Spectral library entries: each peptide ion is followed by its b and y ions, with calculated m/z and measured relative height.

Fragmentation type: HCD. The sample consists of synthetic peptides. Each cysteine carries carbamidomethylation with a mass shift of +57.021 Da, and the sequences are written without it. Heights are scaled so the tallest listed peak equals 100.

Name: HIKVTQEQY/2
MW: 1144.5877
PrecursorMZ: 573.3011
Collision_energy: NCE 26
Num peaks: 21
182.081 11 y1
251.150 30 b2
290.184 1 b5++
310.140 18 y2
354.214 3 b6++
379.245 3 b3
418.735 17 b7++
439.182 5 y3
448.230 1 y7++
478.314 8 b4
482.764 100 b8++
504.772 1 y8++
567.241 3 y4
579.361 5 b5
668.289 3 y5
707.420 12 b6
767.357 2 y6
836.462 25 b7
895.452 21 y7
964.521 5 b8
1008.536 8 y8

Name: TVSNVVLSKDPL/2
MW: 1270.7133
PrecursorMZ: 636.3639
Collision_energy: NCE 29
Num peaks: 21
132.102 1 y1
201.123 59 b2
229.155 100 y2
288.155 12 b3
344.182 19 y3
402.198 20 b4
472.277 21 y4
501.267 41 b5
522.290 2 b10++
536.306 2 y10++
559.309 47 y5
600.335 13 b6
672.393 52 y6
713.419 3 b7
771.461 74 y7
800.451 2 b8
870.529 11 y8
928.546 1 b9
984.572 8 y9
1043.573 49 b10
1071.604 43 y10

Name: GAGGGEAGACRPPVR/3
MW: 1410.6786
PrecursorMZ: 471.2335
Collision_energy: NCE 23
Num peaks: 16
129.066 11 b2
175.119 1 y1
186.087 3 b3
243.109 2 b4
300.130 1 b5
392.716 1 y6++
428.235 1 y7++
456.745 10 y8++
468.293 1 y4
472.704 1 b11++
492.264 17 y9++
500.210 1 b7
556.785 5 y10++
585.296 16 y11++
613.807 18 y12++
642.317 100 y13++

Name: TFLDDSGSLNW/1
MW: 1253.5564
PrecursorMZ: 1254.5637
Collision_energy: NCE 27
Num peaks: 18
205.097 7 y1
249.123 68 b2
319.140 62 y2
362.207 25 b3
432.224 20 y3
477.234 52 b4
519.256 10 y4
576.278 14 y5
592.261 62 b5
663.310 36 y6
679.293 45 b6
736.315 44 b7
778.337 18 y7
823.347 100 b8
893.364 9 y8
936.431 72 b9
1006.448 20 y9
1050.474 61 b10

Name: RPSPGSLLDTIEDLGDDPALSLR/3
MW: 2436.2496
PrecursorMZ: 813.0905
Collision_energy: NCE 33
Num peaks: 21
175.119 24 y1
288.203 11 y2
328.708 8 y6++
375.235 18 y3
462.251 12 b9++
512.775 25 b10++
569.317 6 b11++
656.409 100 y6
691.352 15 b13++
695.383 10 b7
771.436 24 y7
808.468 13 b8
886.463 19 y8
923.495 25 b9
943.484 65 y9
1024.542 25 b10
1056.568 13 y10
1137.626 13 b11
1171.595 18 y11
1300.638 15 y12
1381.696 16 b13

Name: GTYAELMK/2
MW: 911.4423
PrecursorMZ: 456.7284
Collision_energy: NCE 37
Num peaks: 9
147.113 68 y1
159.076 40 b2
278.153 100 y2
296.162 2 y5++
322.140 2 b3
391.237 47 y3
520.280 35 y4
591.317 85 y5
754.380 33 y6

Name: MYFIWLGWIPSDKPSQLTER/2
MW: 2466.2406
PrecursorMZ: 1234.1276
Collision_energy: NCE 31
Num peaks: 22
175.119 3 y1
295.111 17 b2
405.209 3 y3
442.180 33 b3
555.264 16 b4
629.325 5 y11++
685.867 3 y12++
741.343 13 b5
807.418 5 y14++
830.437 13 y7
854.427 12 b6
911.448 11 b7
911.455 11 b15++
956.999 7 y16++
958.532 27 y8
1097.528 11 b8
1210.612 4 b9
1257.643 100 y11
1370.727 21 y12
1556.807 9 y13
1613.828 33 y14
1726.912 10 y15

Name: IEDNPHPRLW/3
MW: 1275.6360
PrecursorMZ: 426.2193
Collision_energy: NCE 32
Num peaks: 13
205.097 10 y1
243.134 3 b2
318.181 2 y2
354.701 14 y5++
403.227 18 y6++
474.282 4 y3
480.238 5 b8++
517.762 6 y8++
571.335 100 y4
582.283 9 y9++
708.394 17 y5
805.447 28 y6
919.490 3 y7

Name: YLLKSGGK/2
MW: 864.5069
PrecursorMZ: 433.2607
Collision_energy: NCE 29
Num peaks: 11
147.113 35 y1
261.156 10 y3
277.155 44 b2
295.187 3 y6++
348.188 34 y4
351.729 22 y7++
476.283 40 y5
589.367 100 y6
605.366 4 b5
702.451 26 y7
719.409 3 b7

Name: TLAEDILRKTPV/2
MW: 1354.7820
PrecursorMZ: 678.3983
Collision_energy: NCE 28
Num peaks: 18
215.139 100 y2
286.176 8 b3
316.187 7 y3
444.282 5 y4
471.293 3 y8++
530.246 5 b5
535.814 4 y9++
571.332 68 y10++
600.383 7 y5
619.859 6 b11++
627.874 8 y11++
713.467 8 y6
826.551 7 y7
912.515 5 b8
941.578 17 y8
1040.610 19 b9
1070.620 16 y9
1141.658 91 y10

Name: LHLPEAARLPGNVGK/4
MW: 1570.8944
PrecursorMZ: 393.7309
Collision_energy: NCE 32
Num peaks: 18
147.113 29 y1
204.134 43 y2
251.150 92 b2
303.203 10 y3
364.234 100 b3
417.246 6 y4
420.756 2 y8++
444.756 6 b8++
456.275 21 y9++
461.287 2 b4
474.267 5 y5
491.793 37 y10++
501.298 4 b9++
556.315 6 y11++
571.320 7 y6
590.330 9 b5
635.357 2 b12++
684.404 2 y7

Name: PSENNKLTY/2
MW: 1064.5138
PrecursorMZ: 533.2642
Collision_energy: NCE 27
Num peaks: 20
182.081 51 y1
185.092 36 b2
283.129 100 y2
314.135 9 b3
335.661 4 b6++
376.701 1 y6++
392.203 21 b7++
396.213 4 y3
428.178 8 b4
441.222 1 y7++
442.727 68 b8++
484.738 2 y8++
542.221 8 b5
638.351 4 y5
670.315 16 b6
752.394 7 y6
783.400 22 b7
881.436 13 y7
884.447 9 b8
968.468 30 y8

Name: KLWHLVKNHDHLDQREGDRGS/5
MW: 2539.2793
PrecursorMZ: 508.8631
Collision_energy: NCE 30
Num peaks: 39
106.050 1 y1
163.071 1 y2
242.186 1 b2
283.166 3 b4++
319.172 2 y3
339.708 2 b5++
378.183 1 y10+++
386.229 1 b9+++
388.686 1 y7++
389.242 2 b6++
423.869 14 y11+++
428.266 1 b3
434.199 1 y4
452.715 100 y8++
462.212 6 y12+++
470.258 3 b11+++
491.221 1 y5
507.898 2 y13+++
510.229 8 y9++
510.311 1 b8++
545.912 5 y14+++
546.295 22 b13+++
565.325 9 b4
566.771 12 y10++
578.841 2 b9++
588.610 13 y15+++
620.263 1 y6
621.633 15 y16+++
635.300 16 y11++
659.328 8 y17+++
678.409 1 b5
692.814 2 y12++
704.883 1 b11++
705.014 4 y18+++
761.343 1 y13++
777.477 1 b6
818.365 1 y14++
882.412 1 y15++
931.946 1 y16++

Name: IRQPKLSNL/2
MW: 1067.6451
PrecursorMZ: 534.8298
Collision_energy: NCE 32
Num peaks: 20
132.102 5 y1
246.145 20 y2
270.192 17 b2
312.203 9 b5++
333.177 13 y3
368.745 29 b6++
398.251 39 b3
412.261 36 b7++
446.261 4 y4
469.283 33 b8++
478.288 100 y8++
495.304 7 b4
574.356 3 y5
623.399 56 b5
671.409 9 y6
736.483 52 b6
799.467 3 y7
823.515 25 b7
937.558 5 b8
955.568 6 y8